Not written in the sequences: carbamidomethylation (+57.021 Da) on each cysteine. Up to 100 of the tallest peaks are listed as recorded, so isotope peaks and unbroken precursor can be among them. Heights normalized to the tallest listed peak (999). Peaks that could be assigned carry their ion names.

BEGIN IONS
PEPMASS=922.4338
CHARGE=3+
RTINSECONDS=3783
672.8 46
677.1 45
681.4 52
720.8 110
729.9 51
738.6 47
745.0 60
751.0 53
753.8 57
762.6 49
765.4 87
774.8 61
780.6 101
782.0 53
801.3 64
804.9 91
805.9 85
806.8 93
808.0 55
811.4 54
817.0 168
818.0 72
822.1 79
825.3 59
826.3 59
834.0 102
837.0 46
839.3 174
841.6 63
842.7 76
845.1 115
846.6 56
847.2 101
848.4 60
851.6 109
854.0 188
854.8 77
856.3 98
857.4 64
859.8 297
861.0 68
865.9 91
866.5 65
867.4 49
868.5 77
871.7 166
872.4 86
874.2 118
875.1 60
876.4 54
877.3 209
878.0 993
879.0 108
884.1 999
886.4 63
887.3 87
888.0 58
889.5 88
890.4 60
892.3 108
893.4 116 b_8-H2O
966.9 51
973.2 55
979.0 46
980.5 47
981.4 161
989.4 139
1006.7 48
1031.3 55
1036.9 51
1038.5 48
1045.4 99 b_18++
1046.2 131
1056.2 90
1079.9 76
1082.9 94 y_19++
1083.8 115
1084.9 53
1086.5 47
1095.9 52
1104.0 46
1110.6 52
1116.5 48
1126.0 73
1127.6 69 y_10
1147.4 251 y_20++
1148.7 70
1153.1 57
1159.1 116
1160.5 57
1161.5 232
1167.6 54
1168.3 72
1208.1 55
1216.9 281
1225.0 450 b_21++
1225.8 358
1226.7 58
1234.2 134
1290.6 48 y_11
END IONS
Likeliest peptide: DQNDKPRGFGFVNYANHECAQKAV
Probability correct: 0.99
Other contenders: none
Modifications: only the fixed ones
Molecular formula: C119H177N37O38S
Calculated mass: 2764.2776 Da
Mass error: +0.7 ppm
Explained intensity: 10%
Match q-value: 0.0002
From protein: Polyadenylate-binding protein, cytoplasmic and nuclear (pab1, P31209)
Position in protein: 295-318
Precursor neutral mass: 2764.280 Da

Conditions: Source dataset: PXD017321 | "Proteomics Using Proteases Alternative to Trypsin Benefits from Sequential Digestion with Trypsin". Species sampled: Schizosaccharomyces pombe OY26. Sample conditions: strain: oy26; material: whole cell lysate; extract: in-gel digest with AspN. The peptides come from proteins digested with Asp-N. MS2 spectra: CID, acquired on LTQ Orbitrap Elite. Fragment tolerance: 0.5 m/z.